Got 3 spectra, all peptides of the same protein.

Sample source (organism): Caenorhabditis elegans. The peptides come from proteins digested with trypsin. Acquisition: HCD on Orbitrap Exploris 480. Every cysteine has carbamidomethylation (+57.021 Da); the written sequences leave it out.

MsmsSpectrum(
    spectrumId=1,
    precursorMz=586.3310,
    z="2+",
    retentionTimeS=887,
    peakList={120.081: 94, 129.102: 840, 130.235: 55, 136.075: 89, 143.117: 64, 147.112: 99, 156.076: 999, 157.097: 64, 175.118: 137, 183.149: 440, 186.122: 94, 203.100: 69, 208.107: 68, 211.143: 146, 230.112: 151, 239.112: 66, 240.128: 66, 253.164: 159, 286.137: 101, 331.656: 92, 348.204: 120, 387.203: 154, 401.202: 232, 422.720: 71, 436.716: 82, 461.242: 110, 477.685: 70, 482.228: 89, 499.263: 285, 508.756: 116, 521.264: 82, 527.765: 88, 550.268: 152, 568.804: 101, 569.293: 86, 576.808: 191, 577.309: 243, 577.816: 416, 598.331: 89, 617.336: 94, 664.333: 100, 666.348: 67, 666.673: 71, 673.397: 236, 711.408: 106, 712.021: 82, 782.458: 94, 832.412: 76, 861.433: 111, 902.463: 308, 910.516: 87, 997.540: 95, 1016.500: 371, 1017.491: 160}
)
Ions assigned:
577.816	prec-NH3(2+)
902.463	y8
499.263	b4
673.397	y6
253.164	b2-NH3
175.118	y1
461.242	y4
711.408	b6
997.540	b9
782.458	b7
482.228	b4-NH3
598.331	b5
910.516	b8
Possible sequences:
#1 LRNDVIAQSR (confident, 99%)

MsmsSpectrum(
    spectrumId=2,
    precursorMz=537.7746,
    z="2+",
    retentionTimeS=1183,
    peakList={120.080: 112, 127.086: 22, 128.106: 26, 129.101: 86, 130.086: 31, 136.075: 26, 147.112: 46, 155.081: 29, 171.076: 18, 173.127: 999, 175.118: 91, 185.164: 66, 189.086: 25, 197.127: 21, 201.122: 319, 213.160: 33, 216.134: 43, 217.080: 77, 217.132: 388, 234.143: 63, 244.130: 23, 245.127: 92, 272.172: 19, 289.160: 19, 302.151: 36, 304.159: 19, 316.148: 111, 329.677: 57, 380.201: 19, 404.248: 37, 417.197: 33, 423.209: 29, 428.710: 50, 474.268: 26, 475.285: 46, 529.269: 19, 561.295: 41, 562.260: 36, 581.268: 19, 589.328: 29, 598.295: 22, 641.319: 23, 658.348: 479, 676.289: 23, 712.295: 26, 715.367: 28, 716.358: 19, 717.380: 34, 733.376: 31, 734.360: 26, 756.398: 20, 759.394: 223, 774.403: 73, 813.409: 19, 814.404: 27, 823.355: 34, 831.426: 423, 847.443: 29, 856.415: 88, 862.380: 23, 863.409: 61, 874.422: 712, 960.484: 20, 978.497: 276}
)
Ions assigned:
173.127	a2
874.422	y8
658.348	y6
201.122	b2
759.394	y7
316.148	b3
175.118	y1
856.415	y8-H2O
217.080	int. DT
329.677	y6(2+)
428.710	y8-H2O(2+)
561.295	y5
417.197	b4
474.268	y4
189.086	int. DT-CO
641.319	y6-NH3
304.159	y2
380.201	y7(2+)
Possible sequences:
#1 TVDTPSGLER (confident, 99%)

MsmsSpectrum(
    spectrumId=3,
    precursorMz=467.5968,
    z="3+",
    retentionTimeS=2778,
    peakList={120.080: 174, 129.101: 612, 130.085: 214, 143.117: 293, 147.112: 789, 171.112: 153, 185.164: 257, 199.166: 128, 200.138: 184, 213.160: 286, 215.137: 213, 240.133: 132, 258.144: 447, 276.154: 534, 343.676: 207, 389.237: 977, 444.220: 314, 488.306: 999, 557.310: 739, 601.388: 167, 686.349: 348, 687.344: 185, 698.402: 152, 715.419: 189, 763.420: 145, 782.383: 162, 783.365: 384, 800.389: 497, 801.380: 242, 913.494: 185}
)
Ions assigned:
488.306	y4
389.237	y3
147.112	y1
557.310	b4
129.101	y1-H2O
276.154	y2
800.389	b6
258.144	y2-H2O
783.365	b6-NH3
686.349	b5
444.220	b3
213.160	int. IV
185.164	int. IV-CO
130.085	y1-NH3
343.676	b5(2+)
715.419	y6
601.388	y5
782.383	b6-H2O
698.402	y6-NH3
Possible sequences:
#1 KWELENIVLEK (confident, 99%)

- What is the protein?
  Disks large homolog 1 (dlg-1, G5ECY0).

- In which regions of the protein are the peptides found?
  TVDTPSGLER (173-182), KWELENIVLEK (197-207), LRNDVIAQSR (604-613).

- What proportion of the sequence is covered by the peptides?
  The covered part amounts to 31 of 967 residues (3%).